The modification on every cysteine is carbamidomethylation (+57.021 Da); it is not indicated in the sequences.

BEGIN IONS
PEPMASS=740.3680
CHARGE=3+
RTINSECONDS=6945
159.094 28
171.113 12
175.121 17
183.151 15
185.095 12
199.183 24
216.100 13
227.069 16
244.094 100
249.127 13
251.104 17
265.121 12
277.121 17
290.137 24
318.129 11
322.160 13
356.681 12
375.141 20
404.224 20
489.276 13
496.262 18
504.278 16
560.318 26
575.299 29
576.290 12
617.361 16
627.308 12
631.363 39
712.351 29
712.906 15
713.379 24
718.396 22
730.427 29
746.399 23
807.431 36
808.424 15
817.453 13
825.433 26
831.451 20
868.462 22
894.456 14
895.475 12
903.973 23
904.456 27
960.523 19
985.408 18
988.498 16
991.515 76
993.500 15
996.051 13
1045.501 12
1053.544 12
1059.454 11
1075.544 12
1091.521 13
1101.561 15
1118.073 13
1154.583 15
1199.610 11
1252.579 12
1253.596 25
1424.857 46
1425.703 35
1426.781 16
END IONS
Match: FESIMTNLEYPSPSEVFTK
ID confidence: 90%
Close rivals: none
Modifications: none
Calculated mass: 2218.0504 Da
Cleavages seen: 5 of 18
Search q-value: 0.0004
Organism: Homo sapiens
Residues whose order the peaks leave open: F1-E2, S3-E9, P13-K19
Interpreted peaks:
y7	807.43
y7(2+)	404.22
y8	894.46
y9	991.52
y9(2+)	496.26
y10	1154.58
b2	277.12
a2	249.13

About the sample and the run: Sample source (organism): Homo sapiens. Digestion: trypsin. Instrument: Q Exactive, HCD.